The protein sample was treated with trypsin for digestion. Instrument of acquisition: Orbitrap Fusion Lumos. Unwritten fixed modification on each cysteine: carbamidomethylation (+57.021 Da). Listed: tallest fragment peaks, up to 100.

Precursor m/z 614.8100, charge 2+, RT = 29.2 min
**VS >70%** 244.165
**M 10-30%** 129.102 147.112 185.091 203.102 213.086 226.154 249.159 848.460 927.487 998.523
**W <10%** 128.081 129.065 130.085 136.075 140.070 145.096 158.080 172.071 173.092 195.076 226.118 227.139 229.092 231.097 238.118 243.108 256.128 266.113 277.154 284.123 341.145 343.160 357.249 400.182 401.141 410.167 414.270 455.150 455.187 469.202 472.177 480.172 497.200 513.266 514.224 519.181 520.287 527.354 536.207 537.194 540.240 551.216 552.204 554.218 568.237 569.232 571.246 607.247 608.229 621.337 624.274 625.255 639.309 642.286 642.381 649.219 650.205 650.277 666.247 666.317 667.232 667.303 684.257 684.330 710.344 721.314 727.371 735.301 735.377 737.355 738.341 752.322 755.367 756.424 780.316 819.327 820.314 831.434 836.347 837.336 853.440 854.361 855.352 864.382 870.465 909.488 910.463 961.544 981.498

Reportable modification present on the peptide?
No modifications to list.

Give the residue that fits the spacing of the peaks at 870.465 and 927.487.
It works out to 57.022, which fits glycine (G) (residue mass 57.021).

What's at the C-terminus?
Lysine, i.e. K.

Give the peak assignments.
147.112 = y1, 244.165 = y2, 357.249 = y3, 414.270 = y4, 527.354 = y5, 642.381 = y6, 756.424 = y7, 870.465 = y8, 927.487 = y9, 998.523 = y10, 231.097 = b2, 129.102 = y1-18, 130.085 = y1-17, 226.154 = y2-18, 227.139 = y2-17, 853.440 = y8-17, 910.463 = y9-17, 981.498 = y10-17, 213.086 = b2-18, 284.123 = b3-18, 341.145 = b4-18, 455.187 = b5-18, 569.232 = b6-18, 684.257 = b7-18, 854.361 = b9-18, 855.352 = b9-17, 203.102 = a2, 129.065 = internal AG, 145.096 = internal TA-28, 172.071 = internal GN, 173.092 = internal TA, 229.092 = internal NN, 243.108 = internal AGN, 343.160 = internal NDL, 400.182 = internal NDLG, 401.141 = internal GNND

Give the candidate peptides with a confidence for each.
ETAGNNDLGIPK [0.99]

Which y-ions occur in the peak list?
y1, y2, y3, y4, y5, y6, y7, y8, y9 and y10.

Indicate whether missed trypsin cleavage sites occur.
None present.

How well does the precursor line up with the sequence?
With a calculated m/z of 614.8120, the error comes to -3.3 ppm.